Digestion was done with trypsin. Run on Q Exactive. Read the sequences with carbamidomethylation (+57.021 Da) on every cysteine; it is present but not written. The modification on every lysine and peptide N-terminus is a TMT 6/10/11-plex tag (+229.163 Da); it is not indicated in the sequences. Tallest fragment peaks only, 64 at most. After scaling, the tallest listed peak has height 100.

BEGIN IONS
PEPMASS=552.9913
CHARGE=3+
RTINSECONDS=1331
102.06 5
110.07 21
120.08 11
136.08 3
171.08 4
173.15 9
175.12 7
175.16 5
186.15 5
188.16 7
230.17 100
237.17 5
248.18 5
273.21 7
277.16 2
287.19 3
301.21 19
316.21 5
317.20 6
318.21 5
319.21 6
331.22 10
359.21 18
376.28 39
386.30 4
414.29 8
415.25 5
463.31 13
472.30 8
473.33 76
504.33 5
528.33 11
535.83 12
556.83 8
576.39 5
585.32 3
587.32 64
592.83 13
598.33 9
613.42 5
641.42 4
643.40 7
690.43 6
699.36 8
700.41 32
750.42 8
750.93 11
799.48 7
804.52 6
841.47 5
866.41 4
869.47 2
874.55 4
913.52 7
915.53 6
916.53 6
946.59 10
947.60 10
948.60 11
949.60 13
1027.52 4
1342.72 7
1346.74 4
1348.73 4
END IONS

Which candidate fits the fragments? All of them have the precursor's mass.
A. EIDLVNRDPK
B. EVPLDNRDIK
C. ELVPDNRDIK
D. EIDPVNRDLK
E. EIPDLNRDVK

The answer is A.

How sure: high, 99%
Ion assignments: 102.06 -> imm(E); 230.17 -> tag ion; 237.17 -> y2^2+; 331.22 -> a1; 359.21 -> b1; 376.28 -> y1; 472.30 -> b2; 473.33 -> y2; 535.83 -> y7^2+; 587.32 -> b3; 592.83 -> b8^2+; 700.41 -> b4; 799.48 -> b5; 841.47 -> y5-NH3; 913.52 -> b6